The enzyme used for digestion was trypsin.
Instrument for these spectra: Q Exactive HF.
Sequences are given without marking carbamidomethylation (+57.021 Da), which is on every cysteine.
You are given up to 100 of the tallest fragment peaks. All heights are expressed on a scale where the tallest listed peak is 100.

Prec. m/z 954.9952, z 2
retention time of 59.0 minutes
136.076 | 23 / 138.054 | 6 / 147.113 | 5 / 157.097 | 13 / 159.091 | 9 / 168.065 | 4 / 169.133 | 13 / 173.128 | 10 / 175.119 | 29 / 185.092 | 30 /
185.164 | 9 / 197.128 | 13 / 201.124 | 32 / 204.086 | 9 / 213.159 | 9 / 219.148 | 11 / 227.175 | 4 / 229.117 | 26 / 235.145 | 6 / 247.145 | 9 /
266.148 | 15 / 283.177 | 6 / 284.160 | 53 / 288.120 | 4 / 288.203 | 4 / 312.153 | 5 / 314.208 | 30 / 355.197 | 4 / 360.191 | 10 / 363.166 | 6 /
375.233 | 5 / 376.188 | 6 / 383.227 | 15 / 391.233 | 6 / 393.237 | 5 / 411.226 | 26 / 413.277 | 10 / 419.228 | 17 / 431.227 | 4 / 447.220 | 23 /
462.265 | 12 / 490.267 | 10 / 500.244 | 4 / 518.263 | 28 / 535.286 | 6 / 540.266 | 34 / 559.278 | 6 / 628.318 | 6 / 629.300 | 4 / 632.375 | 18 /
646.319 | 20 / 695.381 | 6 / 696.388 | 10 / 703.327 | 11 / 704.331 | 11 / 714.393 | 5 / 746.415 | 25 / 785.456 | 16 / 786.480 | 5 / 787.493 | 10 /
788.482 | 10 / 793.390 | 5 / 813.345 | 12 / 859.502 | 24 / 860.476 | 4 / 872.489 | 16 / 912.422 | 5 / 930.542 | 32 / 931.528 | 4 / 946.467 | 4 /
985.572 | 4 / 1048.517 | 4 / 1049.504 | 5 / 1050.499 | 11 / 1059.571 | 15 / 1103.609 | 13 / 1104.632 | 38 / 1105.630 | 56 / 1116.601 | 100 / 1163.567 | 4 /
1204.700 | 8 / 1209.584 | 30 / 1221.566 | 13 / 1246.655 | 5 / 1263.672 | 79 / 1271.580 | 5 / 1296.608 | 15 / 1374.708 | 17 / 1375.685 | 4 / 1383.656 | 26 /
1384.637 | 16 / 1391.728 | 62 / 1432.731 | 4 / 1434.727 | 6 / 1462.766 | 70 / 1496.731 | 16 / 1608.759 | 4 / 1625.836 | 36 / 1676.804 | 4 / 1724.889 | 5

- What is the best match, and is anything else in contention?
  * SPVYAQFGEALNGLSSIR (high, 99%)

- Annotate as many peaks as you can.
  175.119	y1+
288.203	y2+
375.233	y3+
462.265	y4+
632.375	y6+
746.415	y7+
859.502	y8+
930.542	y9+
1059.571	y10+
1116.601	y11+
1263.672	y12+
1391.728	y13+
1462.766	y14+
1625.836	y15+
1724.889	y16+
185.092	b2+
284.160	b3+
447.220	b4+
518.263	b5+
646.319	b6+
793.390	b7+
1050.499	b10+
1163.567	b11+
1246.655	y12-NH3+
1374.708	y13-NH3+
266.148	b3-H2O+
500.244	b5-H2O+
628.318	b6-H2O+
629.300	b6-NH3+
157.097	a2+
419.228	a4+
490.267	a5+
946.467	parent-NH3++
169.133	internal-PV-CO
173.128	internal-LS-CO
197.128	internal-PV
201.124	internal-LS
360.191	internal-PVY
363.166	internal-YAQ
431.227	internal-PVYA
136.076	immonium Y

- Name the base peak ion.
  m/z 1116.601 corresponds to y11+, i.e. the last 11 residues (GEALNGLSSIR), charge 1+.

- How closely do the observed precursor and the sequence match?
  Error +0.9 ppm vs. calculated m/z 954.9943.